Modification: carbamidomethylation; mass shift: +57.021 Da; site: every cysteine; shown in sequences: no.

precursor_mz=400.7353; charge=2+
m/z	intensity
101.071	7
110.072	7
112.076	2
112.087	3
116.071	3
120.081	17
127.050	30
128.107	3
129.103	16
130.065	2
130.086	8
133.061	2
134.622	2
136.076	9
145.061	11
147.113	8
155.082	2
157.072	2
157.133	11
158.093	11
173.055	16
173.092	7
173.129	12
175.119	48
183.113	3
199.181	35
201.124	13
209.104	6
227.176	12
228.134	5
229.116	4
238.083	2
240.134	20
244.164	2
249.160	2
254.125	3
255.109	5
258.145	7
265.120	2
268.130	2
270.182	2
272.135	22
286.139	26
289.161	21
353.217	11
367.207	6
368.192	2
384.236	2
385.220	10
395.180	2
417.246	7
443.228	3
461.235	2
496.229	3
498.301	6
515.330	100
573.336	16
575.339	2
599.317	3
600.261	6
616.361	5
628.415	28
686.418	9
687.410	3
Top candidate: GDLLLNR, favoured, 70% / anything else, outside chance, 30%
Ions assigned: 175.119 y(1) | 289.161 y(2) | 515.330 y(4) | 628.415 y(5) | 173.055 b(2) | 286.139 b(3) | 158.093 y(1)-NH3 | 272.135 y(2)-NH3 | 384.236 y(3)-H2O | 385.220 y(3)-NH3 | 498.301 y(4)-NH3 | 268.130 b(3)-H2O | 145.061 a(2) | 258.145 a(3) | 199.181 int LL-CO | 227.176 int LL | 228.134 int LN | 112.087 imm R-NH3

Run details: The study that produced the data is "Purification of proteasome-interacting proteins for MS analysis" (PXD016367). The sample was prepared from Homo sapiens. Sample conditions: strain: HCT116; material: cells; genotype: PSMD6-EGFP-3xFLAG knock-in (homozygous); treatment: formaldehyde cross-linking 0.2%; extract: anti-FLAG pull-down, FLAG peptide elution. The sample was digested using trypsin. The instrument was Q Exactive, and the fragmentation method was HCD.